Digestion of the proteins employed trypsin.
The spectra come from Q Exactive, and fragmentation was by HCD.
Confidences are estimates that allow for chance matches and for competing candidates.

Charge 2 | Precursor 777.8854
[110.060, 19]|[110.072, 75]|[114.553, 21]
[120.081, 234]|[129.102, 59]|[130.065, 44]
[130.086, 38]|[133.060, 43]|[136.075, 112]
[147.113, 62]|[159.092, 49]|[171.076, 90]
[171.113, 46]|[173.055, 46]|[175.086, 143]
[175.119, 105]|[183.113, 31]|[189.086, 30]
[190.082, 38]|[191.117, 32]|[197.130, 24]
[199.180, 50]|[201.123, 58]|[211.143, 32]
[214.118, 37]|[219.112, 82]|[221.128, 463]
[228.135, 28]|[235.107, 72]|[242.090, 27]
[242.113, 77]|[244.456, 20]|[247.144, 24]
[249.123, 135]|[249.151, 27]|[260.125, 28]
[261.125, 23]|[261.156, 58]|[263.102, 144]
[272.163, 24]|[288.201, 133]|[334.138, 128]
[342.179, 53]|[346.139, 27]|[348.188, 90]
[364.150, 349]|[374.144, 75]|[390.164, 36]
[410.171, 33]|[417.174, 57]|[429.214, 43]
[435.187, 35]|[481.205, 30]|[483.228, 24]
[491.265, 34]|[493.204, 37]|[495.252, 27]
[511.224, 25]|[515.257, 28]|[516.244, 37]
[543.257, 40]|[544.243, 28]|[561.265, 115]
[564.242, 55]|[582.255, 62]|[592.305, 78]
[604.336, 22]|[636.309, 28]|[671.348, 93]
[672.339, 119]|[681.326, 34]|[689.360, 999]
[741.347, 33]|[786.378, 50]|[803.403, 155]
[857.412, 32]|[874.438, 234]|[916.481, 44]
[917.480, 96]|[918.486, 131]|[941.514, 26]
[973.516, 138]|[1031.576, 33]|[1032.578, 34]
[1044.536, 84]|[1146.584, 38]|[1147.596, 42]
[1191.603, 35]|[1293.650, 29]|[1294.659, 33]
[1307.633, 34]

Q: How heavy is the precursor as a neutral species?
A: The neutral mass is 1553.756 Da, from (m/z − 1.00728) × 2.

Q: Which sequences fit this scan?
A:
- TFDFAVANPPFSNK, 0.99

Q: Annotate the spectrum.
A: 120.081 imm. F, 129.102 y1-H2O, 130.086 y1-NH3, 147.113 y1, 171.113 internal-AV, 191.117 internal-FA-CO, 219.112 internal-FA, 221.128 a2, 235.107 internal-FS, 249.123 b2, 261.156 y2, 263.102 internal-FD, 334.138 internal-DFA, 342.179 internal-PPF, 346.139 b3-H2O, 348.188 y3, 364.150 b3, 410.171 internal-FDF, 429.214 y8-NH3++, 481.205 internal-FDFA, 493.204 b4-H2O, 495.252 y4, 511.224 b4, 543.257 internal-PPFSN, 564.242 b5-H2O, 582.255 b5, 592.305 y5, 671.348 y6-H2O, 672.339 y6-NH3, 681.326 b6, 689.360 y6, 786.378 y7-NH3, 803.403 y7, 857.412 y8-NH3, 874.438 y8, 973.516 y9, 1044.536 y10, 1191.603 y11

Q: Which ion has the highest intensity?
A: m/z 689.360 is assigned as y6, that is, the last 6 residues (PPFSNK), charge 1+.

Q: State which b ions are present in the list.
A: b2, b3, b4, b5 and b6.

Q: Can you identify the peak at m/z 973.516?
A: The peak at m/z 973.516 is y9: the last 9 residues (VANPPFSNK), charge 1+.

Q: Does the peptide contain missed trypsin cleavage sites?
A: Zero missed sites.